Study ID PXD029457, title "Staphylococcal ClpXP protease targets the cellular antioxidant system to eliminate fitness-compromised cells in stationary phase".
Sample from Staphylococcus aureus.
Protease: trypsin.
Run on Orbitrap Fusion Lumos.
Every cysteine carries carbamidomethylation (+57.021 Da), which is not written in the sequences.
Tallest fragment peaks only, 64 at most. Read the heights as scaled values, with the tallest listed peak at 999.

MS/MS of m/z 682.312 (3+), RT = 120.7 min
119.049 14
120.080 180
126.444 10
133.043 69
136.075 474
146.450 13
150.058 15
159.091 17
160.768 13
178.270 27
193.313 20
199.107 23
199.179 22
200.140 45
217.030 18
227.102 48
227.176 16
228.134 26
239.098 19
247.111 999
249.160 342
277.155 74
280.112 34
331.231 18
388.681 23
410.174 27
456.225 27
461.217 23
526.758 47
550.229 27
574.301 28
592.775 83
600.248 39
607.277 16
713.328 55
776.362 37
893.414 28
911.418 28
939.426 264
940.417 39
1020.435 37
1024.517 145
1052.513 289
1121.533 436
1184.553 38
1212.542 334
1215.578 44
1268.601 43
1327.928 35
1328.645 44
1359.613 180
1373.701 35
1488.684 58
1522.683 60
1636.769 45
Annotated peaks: y1 +M = 150.06, y2 +P = 247.11, y3 +Y = 410.17, b2 +LY = 277.16, b9 = 1052.51, b9^2 = 526.76, b10 +Y = 1215.58, b11 +I = 1328.65, b12 +C = 1488.68, b15-H2O^2 = 939.43, a2 = 249.16, a9 = 1024.52, int. PE-CO = 199.11, int. PE = 227.10, int. PELPH = 574.30, int. PHSDYI = 713.33, imm F = 120.08, imm C(cam) = 133.04, imm Y = 136.08
Putative peptide: LYPELPHSDYICFYPM (0.99)
PTMs: only the fixed ones | Elemental formula: C97H133N19O26S2 | Theoretical neutral mass: 2043.9111 Da | Share of listed intensity explained: 63% | Taxon: Staphylococcus aureus | Measured neutral mass: 2043.914 Da | Termini: one end was not made by the enzyme | Residues the ladder does not order: L1-Y2, P3-D9